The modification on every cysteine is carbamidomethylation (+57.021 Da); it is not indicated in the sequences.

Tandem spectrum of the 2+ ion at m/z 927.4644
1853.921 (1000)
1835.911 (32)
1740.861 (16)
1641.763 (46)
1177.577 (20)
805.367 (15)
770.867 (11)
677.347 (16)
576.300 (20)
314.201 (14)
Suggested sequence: IVTFDTPFKDANGETAK
Confidence: 0.90
Formula: C83H128N20O28
Monoisotopic mass: 1852.9207 Da
Mass error: -3.5 ppm
Explained intensity: 97%
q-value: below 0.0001
What each peak is:
| m/z | ion |
|---|---|
| 1853.921 | p |
| 1641.763 | y15 |
| 1177.577 | y11 |
| 576.300 | b5 |
| 677.347 | b6 |
| 1740.861 | y16 |
| 805.367 | y8 |
| 314.201 | b3 |
| 770.867 | y14^2+ |

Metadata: The enzyme used for digestion was trypsin.